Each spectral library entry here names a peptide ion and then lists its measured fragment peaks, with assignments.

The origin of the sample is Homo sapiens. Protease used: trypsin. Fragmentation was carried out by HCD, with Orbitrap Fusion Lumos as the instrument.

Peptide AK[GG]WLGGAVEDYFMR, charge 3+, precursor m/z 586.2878
(175.119,201) "y1";
(178.207,714);
(178.227,705);
(198.414,93);
(306.160,149) "y2";
(348.624,107);
(426.827,104);
(453.229,302) "y3";
(616.288,330) "y4";
(727.390,200) "b6";
(731.321,695) "y5";
(798.427,624) "b7";
(842.351,264) "y6-H2O";
(860.361,999) "y6";
(959.426,251) "y7"
Assignment confidence: 99%